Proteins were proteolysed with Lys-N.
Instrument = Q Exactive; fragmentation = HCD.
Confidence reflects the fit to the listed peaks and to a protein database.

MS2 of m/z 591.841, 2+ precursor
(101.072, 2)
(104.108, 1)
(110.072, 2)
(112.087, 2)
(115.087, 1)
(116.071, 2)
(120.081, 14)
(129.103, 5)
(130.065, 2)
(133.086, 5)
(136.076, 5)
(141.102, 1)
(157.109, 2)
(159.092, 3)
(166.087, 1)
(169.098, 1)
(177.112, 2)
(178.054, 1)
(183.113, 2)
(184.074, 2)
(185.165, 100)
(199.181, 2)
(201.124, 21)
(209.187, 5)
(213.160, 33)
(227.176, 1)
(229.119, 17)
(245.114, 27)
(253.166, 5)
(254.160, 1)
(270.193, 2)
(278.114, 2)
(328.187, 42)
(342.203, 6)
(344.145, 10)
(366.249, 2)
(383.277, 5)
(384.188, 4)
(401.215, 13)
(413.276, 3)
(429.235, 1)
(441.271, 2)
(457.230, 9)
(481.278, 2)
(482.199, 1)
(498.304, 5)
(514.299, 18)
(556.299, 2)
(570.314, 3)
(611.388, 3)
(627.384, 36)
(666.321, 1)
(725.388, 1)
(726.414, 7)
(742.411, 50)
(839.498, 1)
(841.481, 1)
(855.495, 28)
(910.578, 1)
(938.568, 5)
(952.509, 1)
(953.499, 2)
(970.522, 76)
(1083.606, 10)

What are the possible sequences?
VLDIDLLRPE - almost certain

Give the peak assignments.
245.114 y2 | 401.215 y3 | 514.299 y4 | 627.384 y5 | 742.411 y6 | 855.495 y7 | 970.522 y8 | 1083.606 y9 | 213.160 b2 | 328.187 b3 | 441.271 b4 | 556.299 b5 | 938.568 b8 | 384.188 y3-17 | 725.388 y6-17 | 952.509 y8-18 | 953.499 y8-17 | 185.165 a2 | 413.276 a4 | 910.578 a8 | 199.181 internal-LL-28 | 201.124 internal-LD-28 | 227.176 internal-LL | 229.119 internal-LD | 254.160 internal-RP | 270.193 internal-LR | 342.203 internal-LDI | 344.145 internal-DID | 383.277 internal-LLR | 457.230 internal-LDID | 498.304 internal-DLLR | 112.087 immonium R-17

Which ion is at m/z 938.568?
The ion observed at m/z 938.568 is b8. It represents the first 8 residues (VLDIDLLR), charge 1+.